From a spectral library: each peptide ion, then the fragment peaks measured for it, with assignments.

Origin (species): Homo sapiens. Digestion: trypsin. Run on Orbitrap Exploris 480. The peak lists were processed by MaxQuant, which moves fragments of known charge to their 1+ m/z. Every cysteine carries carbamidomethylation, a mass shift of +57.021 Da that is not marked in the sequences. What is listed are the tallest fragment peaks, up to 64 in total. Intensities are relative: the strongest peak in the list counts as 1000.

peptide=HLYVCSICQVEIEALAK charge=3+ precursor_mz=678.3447
'2033.478': 1000
'773.441': 443 y7
'613.314': 395
'120.081': 336
'542.272': 229
'855.422': 227 b7-H2O
'872.510': 220 y8
'984.522': 207
'326.166': 206
'1161.562': 189
'760.351': 186 b6
'136.076': 178 Y immonium
'712.383': 177
'133.043': 171 C(cam) immonium
'1000.566': 169 y9
'259.093': 166
'742.343': 157 b6-H2O
'1160.601': 155 y10
'707.296': 149
'226.719': 141
'644.397': 139 y6
'226.690': 138
'835.352': 133
'873.437': 130 b7
'157.134': 129
'402.272': 125 y4
'185.165': 118
'983.533': 113 y9-NH3
'185.129': 113
'826.466': 112
'159.092': 108
'251.151': 107 b2
'156.077': 105
'173.128': 102
'825.458': 102
'218.150': 100 y2
'521.217': 98
'147.113': 94 y1
'513.282': 92 b4
'414.210': 91 b3
'129.103': 91 y1-H2O
'178.065': 88
'622.285': 80 b10-NH3++
'646.337': 79
'215.139': 78
'669.333': 78
'673.312': 77 b5
'279.134': 77
'436.185': 77
'211.143': 76
'423.179': 75
'159.112': 74
'1170.567': 73
'812.371': 73
'201.124': 72 y2-NH3
'642.323': 72
'434.203': 71
'945.516': 71
'183.112': 70
'500.301': 70
'335.173': 69
'866.435': 69
'874.422': 69
'512.241': 69
P(correct): 99%

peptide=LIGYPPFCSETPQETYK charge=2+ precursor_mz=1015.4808
'1583.702': 1000 y13
'971.518': 300
'486.298': 50
'284.196': 48 b3
'2011.955': 48
'654.378': 47
'419.263': 45
'226.715': 34
'227.176': 34 b2
'1486.675': 31 y12
'136.076': 31 Y immonium
'953.503': 29
'199.180': 27 a2
'997.475': 27
'1487.656': 26
'765.377': 20 y6
'318.146': 19 GYP internal
'1005.985': 18
'819.345': 17
'787.867': 17
'1008.795': 16
'984.479': 16
'1389.603': 15 y11
'1082.501': 15 y9
'178.053': 15
'159.092': 14
'743.820': 14 y12++
'655.365': 13
'508.275': 13
'310.175': 13 y2
'1206.589': 13
'350.182': 12
'862.676': 12
'210.026': 12
'868.383': 12
'888.406': 12
'713.829': 12
'328.189': 11
'962.426': 11
'1275.577': 10
P(correct): 99%